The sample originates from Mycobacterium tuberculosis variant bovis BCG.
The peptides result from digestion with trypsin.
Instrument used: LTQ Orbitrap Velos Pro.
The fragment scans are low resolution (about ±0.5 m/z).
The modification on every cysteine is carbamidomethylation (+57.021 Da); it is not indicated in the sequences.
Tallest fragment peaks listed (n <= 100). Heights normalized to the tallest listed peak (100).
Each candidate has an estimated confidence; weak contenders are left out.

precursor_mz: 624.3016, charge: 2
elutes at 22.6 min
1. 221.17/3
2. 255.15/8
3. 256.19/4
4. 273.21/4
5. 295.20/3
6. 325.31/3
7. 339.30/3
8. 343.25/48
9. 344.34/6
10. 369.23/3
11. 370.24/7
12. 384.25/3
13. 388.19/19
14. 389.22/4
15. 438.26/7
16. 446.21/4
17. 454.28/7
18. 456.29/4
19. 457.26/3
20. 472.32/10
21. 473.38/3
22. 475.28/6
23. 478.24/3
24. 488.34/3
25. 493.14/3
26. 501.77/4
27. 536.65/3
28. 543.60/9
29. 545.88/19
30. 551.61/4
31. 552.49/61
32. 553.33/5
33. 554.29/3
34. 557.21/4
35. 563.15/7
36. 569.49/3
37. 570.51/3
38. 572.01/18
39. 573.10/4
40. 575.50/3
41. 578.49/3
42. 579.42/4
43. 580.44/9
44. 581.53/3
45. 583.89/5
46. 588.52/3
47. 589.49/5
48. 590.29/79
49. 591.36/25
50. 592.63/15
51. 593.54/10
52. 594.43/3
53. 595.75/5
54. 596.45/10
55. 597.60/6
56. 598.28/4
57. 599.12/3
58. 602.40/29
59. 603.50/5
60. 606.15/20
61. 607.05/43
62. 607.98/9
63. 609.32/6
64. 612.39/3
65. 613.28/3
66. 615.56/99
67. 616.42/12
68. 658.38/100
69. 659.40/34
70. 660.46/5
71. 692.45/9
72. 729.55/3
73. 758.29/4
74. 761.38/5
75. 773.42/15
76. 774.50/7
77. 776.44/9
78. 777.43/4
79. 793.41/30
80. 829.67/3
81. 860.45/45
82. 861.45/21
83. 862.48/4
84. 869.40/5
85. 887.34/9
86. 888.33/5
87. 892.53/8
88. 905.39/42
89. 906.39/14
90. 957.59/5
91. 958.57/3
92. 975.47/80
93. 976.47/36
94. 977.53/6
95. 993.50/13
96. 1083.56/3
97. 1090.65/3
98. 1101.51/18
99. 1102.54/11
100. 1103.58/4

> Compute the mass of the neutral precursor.
Evaluating 2 × (m/z − 1.00728) gives 1246.589 Da.

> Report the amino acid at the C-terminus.
Lysine (K)

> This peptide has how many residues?
A total of 11 residues.

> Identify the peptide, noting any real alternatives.
GSKDSDWEPVK
Estimated confidence: confident
Alternative assignments: n/a

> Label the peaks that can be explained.
343.25 -> y3; 472.32 -> y4; 658.38 -> y5; 773.42 -> y6; 860.45 -> y7; 975.47 -> y8; 552.49 -> y9^2; 273.21 -> b3; 388.19 -> b4; 475.28 -> b5; 590.29 -> b6; 776.44 -> b7; 905.39 -> b8; 1101.51 -> b10; 454.28 -> y4-H2O; 255.15 -> b3-H2O; 370.24 -> b4-H2O; 758.29 -> b7-H2O; 887.34 -> b8-H2O; 1083.56 -> b10-H2O; 615.56 -> parent-H2O^2; 389.22 -> b4 iso1; 473.38 -> y4 iso1; 591.36 -> b6 iso1; 659.40 -> y5 iso1; 774.50 -> y6 iso1; 777.43 -> b7 iso1; 861.45 -> y7 iso1; 906.39 -> b8 iso1; 976.47 -> y8 iso1; 1102.54 -> b10 iso1

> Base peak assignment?
mz=658.38; ion=y5; description=the last 5 residues (WEPVK), charge 1+

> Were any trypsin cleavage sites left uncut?
1 skipped, after K3.

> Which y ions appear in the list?
y3, y4, y5, y6, y7, y8 and y9.

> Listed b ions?
b3, b4, b5, b6, b7, b8 and b10.